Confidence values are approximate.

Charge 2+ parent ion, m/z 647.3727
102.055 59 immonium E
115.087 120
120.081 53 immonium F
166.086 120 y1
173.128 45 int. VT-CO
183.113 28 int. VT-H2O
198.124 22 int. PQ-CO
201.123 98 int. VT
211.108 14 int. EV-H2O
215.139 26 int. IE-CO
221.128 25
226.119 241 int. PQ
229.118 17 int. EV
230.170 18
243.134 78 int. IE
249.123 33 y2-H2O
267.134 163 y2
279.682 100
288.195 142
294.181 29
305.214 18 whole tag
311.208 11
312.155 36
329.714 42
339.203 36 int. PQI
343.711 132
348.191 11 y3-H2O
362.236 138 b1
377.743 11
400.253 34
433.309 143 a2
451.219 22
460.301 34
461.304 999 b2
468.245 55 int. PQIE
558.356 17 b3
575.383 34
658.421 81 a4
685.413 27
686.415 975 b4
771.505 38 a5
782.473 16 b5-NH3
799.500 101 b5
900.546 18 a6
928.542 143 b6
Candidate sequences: {"[+304.2071]-GVPQIEVTF": "99%"}
Theoretical neutral mass: 1292.7301 Da | Mass error: +0.6 ppm | Explained intensity: 82% | Bonds covered: 8 of 8 | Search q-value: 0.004 | Order not fixed by the main ion series: none

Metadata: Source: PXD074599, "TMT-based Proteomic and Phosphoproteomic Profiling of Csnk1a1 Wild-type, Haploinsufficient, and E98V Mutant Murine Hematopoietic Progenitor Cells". organism=Mus musculus. Conditions of this sample: material: hematopoietic progenitor cells; extract: total proteome; mixed genotypes: Csnk1a1 wild type, heterozygous floxed, haploinsufficient, E98V mutant; fraction: 28. Proteins were subjected to digestion with trypsin. The fragmentation method was HCD, and the measurements were made on Orbitrap Exploris 480.